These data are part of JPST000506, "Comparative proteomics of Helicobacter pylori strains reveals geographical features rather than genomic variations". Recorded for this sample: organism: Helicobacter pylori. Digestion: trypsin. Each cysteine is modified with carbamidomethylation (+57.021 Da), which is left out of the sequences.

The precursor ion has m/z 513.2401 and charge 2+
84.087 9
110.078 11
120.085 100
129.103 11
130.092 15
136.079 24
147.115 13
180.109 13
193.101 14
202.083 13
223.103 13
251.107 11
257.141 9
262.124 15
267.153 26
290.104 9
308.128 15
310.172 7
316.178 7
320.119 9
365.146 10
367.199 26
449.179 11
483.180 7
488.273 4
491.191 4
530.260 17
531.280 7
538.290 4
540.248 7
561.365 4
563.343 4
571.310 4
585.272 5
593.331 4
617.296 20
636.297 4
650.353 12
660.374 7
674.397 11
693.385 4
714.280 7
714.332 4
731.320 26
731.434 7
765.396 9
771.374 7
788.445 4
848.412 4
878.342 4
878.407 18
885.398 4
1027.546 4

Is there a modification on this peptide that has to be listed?
The answer is no.

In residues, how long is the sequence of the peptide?
Peptide length = 8 residues.

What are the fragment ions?
ion	m/z
y1	147.115
y2	310.172
y3	367.199
y4	530.260
y5	617.296
y7	878.407
y1-H2O	129.103
a2	267.153
internal SYG	308.128
internal NSY	365.146

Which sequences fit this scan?
FFNSYGYK [0.99]